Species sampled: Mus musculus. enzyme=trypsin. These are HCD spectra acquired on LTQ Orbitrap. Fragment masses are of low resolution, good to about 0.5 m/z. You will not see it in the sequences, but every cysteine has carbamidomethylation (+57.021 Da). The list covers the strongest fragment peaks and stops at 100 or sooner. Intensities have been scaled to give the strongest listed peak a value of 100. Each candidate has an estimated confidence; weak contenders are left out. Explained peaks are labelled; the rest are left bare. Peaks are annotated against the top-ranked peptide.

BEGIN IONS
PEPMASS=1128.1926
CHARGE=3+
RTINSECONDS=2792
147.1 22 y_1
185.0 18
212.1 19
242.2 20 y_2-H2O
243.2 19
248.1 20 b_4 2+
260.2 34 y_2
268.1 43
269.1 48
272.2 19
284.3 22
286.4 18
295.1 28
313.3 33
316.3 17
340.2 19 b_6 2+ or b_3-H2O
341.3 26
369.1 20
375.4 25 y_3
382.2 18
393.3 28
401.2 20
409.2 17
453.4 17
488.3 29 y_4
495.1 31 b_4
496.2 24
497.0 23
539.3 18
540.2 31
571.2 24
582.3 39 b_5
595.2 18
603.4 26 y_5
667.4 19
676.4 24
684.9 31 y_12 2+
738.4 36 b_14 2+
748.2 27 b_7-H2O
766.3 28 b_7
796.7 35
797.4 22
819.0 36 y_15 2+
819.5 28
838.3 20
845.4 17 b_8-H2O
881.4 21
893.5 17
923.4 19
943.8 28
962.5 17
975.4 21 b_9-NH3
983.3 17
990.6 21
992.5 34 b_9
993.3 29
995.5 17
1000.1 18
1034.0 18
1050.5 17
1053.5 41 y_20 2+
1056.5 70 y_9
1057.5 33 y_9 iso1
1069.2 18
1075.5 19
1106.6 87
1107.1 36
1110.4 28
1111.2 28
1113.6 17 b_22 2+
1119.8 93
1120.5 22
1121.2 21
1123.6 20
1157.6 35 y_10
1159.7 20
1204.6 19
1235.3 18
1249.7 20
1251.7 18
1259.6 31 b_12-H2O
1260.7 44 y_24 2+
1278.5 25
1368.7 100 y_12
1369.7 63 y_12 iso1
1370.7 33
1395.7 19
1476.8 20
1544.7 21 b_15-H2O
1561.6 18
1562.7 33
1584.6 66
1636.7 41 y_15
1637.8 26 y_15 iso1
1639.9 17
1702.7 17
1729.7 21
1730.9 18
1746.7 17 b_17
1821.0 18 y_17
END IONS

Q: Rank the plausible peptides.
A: NQDHSPSPEPSTPTSPSPGNPNTPENLDLDLK (confidence 0.99)

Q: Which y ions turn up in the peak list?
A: y1, y2, y3, y4, y5, y9, y10, y12, y15, y17, y20 and y24.

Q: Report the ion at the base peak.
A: The peak at m/z 1368.7 is the ion y_12, which here means the last 12 residues (PNTPENLDLDLK), charge 1+.